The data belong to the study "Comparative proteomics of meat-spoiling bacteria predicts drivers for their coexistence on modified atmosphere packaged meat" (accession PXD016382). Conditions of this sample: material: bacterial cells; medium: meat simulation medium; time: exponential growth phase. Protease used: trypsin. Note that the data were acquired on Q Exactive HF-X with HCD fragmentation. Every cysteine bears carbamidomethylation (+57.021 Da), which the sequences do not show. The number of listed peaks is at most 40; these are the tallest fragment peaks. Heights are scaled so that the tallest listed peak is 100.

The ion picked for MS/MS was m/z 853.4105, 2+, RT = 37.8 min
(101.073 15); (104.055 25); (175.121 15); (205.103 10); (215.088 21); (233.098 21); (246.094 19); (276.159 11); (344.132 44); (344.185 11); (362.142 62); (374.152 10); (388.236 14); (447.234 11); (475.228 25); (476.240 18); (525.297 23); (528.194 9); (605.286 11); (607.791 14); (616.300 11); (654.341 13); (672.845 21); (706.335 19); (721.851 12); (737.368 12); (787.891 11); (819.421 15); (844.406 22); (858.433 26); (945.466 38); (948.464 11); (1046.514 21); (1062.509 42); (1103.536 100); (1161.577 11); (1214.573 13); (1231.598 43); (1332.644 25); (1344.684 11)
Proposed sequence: MTELQGTSGFEHNVR
Reliability: confident
PTMs: none; Elemental formula: C71H112N22O25S; Error: +10.2 ppm; Share of listed intensity explained: 75%; Backbone bonds with an ion: 12 of 14; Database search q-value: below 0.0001; Organism: Carnobacterium divergens; Stretches of unproven order: G9-F10, N13-V14
Labelled peaks: immonium Q 101.073, immonium M 104.055, y1 175.121, a2 205.103, b2-H2O 215.088, b2 233.098, b3-H2O 344.132, internal TEL 344.185, b3 362.142, y3 388.236, a4 447.234, b4 475.228, y4 525.297, y11-NH3++ 607.791, y11++ 616.300, y5 654.341, y12++ 672.845, y13++ 737.368, y14++ 787.891, precursor-H2O++ 844.406, y7 858.433, y8 945.466, y9 1046.514, y10 1103.536, y11-NH3 1214.573, y11 1231.598, y12 1344.684